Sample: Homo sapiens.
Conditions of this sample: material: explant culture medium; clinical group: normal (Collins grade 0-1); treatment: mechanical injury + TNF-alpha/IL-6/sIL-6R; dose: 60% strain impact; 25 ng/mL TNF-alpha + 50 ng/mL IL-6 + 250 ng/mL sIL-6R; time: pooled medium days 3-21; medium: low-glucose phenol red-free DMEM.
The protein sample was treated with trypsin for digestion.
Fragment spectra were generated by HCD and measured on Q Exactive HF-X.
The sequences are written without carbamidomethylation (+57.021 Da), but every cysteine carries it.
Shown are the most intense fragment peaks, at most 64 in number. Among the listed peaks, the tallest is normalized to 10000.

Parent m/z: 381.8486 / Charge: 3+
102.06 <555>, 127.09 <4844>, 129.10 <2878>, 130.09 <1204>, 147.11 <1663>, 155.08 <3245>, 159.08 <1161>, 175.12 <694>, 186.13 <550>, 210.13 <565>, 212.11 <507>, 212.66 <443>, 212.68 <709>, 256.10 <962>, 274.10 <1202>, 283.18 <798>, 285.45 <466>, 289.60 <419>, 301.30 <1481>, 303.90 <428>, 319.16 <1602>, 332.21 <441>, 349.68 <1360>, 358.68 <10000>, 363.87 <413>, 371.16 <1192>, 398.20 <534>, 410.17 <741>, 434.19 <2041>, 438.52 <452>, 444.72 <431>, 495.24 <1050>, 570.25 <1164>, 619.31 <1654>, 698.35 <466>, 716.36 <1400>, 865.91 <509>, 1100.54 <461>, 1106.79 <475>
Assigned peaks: 147.11 is y1 +K; 319.16 is y3 +GD; 434.19 is y4 +N[+0.9840]; 619.31 is y6 +GK; 716.36 is y7 +P; 358.68 is y7²⁺; 495.24 is y10²⁺ +TGD; 155.08 is b2 +GP; 129.10 is y1-H2O; 130.09 is y1-NH3; 698.35 is y7-H2O; 349.68 is y7-H2O²⁺; 410.17 is b5-H2O; 127.09 is a2; 159.08 is internal TG; 186.13 is internal GK; 256.10 is internal TGD-H2O; 274.10 is internal TGD; 283.18 is internal PGK; 371.16 is internal PTGD; 398.20 is internal DPGK; 570.25 is internal PGKN[+0.9840]GD
Candidates, best first:
1) GPTGDPGKN[+0.9840]GDK (near certain, 99%)
Mods: deamidation on N9
Elemental formula: C46H74N14O20
Calculated mass: 1142.5204 Da
From protein: Collagen alpha-2(I) chain (COL1A2, P08123)
Protein positions: 499-510
Species: Homo sapiens
Order not shown by the fragments: G1-P2, T3-D5, G7-K8, G10-D11